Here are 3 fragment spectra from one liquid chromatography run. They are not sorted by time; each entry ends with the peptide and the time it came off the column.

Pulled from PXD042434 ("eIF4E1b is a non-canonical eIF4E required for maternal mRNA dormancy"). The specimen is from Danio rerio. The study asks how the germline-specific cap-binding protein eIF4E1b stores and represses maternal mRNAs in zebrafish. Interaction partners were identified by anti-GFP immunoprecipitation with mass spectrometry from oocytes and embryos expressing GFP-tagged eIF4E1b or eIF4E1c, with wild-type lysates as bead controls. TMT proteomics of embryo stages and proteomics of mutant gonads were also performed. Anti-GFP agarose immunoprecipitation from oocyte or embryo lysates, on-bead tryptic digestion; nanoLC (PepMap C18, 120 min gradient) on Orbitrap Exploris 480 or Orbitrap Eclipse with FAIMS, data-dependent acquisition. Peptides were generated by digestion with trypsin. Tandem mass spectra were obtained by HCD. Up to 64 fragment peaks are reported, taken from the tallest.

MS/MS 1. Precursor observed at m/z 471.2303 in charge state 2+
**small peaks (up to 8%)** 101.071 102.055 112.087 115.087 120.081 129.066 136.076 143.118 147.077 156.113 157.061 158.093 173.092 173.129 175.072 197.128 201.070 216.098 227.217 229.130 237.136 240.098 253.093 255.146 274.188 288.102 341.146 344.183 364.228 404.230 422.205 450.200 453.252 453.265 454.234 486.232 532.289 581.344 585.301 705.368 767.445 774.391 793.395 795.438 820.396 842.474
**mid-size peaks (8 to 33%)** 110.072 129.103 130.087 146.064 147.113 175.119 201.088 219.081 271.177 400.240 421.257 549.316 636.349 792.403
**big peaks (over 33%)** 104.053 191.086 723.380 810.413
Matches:
- MSSSQFVR (confidence 0.99)
Matched peaks:
  175.12 y1
  274.19 y2
  421.26 y3
  549.32 y4
  636.35 y5
  723.38 y6
  810.41 y7
  219.08 b2
  158.09 y1-NH3
  404.23 y3-NH3
  532.29 y4-NH3
  705.37 y6-H2O
  792.40 y7-H2O
  201.07 b2-H2O
  288.10 b3-H2O
  191.09 a2
  147.08 int(SS-CO)
  157.06 int(SS-H2O)
  175.07 int(SS)
  216.10 int(SQ)
  450.20 int(SSQF)
  101.07 immonium Q
  104.05 immonium M
  112.09 immonium R-NH3
  120.08 immonium F
RT: 34.3 min

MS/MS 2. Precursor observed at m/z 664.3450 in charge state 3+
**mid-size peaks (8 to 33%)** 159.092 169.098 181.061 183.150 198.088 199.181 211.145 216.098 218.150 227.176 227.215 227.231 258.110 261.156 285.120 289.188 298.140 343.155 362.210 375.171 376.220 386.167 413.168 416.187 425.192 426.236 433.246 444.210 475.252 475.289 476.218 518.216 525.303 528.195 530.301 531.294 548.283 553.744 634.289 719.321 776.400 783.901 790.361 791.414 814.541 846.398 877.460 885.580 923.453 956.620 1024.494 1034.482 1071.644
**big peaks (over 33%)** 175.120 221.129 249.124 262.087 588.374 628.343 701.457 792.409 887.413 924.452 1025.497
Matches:
- TFLAPISQVFPAEDDVNK (confidence 0.99)
Matched peaks:
  261.16 y2
  475.25 y4
  719.32 y6
  790.36 y7
  887.41 y8
  444.21 y8 2+
  1034.48 y9
  249.12 b2
  362.21 b3
  433.25 b4
  530.30 b5
  221.13 a2
  298.14 int(PAE)
  413.17 int(PAED)
  426.24 int(PISQ)
  525.30 int(PISQV)
  528.20 int(PAEDD)
Probably mixed in: NM[Oxidation]ITGTSQADAALLIVSAAK, 3+, precursor 664.35. Ions: y2 218.15, b2 262.09, y3 289.19, b3 375.17, y4 376.22, y5 475.29, b4 476.22, y6 588.37, b6 634.29, y7 701.46, y8 814.54, y9 885.58, y10 956.62, y11 1071.64
RT: 102.9 min

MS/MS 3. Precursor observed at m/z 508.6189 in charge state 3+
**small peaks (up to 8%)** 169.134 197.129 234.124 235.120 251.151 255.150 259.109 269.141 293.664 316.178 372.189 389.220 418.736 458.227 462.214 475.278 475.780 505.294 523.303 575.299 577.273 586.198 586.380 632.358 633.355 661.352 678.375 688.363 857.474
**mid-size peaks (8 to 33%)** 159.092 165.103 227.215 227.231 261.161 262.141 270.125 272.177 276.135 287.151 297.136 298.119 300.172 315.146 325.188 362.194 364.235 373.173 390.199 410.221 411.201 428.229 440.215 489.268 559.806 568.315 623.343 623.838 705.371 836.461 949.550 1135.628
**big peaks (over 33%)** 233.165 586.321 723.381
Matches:
- LFQWLIHPVQDK (confidence 0.99)
Matched peaks:
  262.14 y2
  390.20 y3
  489.27 y4
  586.32 y5
  293.66 y5 2+
  723.38 y6
  362.19 y6 2+
  836.46 y7
  418.74 y7 2+
  949.55 y8
  475.28 y8 2+
  1135.63 y9
  568.32 y9 2+
  261.16 b2
  389.22 b3
  575.30 b4
  373.17 y3-NH3
  705.37 y6-H2O
  410.22 y7-NH3 2+
  559.81 y9-NH3 2+
  623.84 y10-NH3 2+
  372.19 b3-NH3
  623.34 b10-NH3 2+
  233.17 a2
  169.13 int(PV-CO)
  197.13 int(PV)
  235.12 int(HP)
  251.15 int(IH)
  272.18 int(WL-CO)
  276.14 int(FQ)
  287.15 int(QW-CO)
  300.17 int(WL)
  315.15 int(QW)
  325.19 int(PVQ)
  364.24 int(LIH)
  428.23 int(QWL)
  440.22 int(PVQD)
  462.21 int(FQW)
  159.09 immonium W
RT: 87.0 min